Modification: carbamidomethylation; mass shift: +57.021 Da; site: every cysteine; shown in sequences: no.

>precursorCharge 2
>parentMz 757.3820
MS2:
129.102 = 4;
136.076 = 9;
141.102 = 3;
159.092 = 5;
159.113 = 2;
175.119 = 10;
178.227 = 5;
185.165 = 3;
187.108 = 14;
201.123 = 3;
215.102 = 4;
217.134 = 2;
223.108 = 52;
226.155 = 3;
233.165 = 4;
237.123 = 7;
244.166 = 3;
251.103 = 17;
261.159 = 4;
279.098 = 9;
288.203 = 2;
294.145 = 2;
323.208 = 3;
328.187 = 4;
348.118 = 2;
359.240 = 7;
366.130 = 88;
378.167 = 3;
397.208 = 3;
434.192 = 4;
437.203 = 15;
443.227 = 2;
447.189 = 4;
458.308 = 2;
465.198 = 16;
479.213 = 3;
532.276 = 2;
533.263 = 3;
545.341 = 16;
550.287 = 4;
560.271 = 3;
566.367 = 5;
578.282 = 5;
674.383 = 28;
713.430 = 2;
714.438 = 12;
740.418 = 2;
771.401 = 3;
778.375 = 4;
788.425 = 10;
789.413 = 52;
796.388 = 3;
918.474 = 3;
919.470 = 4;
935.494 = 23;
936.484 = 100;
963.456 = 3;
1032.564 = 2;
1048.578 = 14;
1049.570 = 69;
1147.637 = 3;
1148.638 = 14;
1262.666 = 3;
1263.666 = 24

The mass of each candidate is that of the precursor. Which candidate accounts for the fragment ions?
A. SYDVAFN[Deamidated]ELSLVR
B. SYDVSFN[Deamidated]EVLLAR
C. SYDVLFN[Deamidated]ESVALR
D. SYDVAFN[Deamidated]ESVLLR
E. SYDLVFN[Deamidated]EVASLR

C (SYDVLFN[Deamidated]ESVALR).

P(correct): 99%
Interpreted peaks: y8+ at 936.48; b3+ at 366.13; y9+ at 1049.57; a2+ at 223.11; y7+ at 789.41; y6+ at 674.38; y11+ at 1263.67; b2+ at 251.10; b4+ at 465.20; y5+ at 545.34; a4+ at 437.20; internal SV at 187.11; y10+ at 1148.64; y1+ at 175.12; internal YD at 279.10; imm. Y at 136.08; y3+ at 359.24; b5+ at 578.28; internal DVL at 328.19; b4-H2O+ at 447.19; internal DV at 215.10; a5+ at 550.29; internal LF-CO at 233.17; internal LF at 261.16; internal YDV at 378.17; y7-H2O+ at 771.40; b5-H2O+ at 560.27; y8-H2O+ at 918.47; y2+ at 288.20; b3-H2O+ at 348.12; y4+ at 458.31; internal SV-CO at 159.11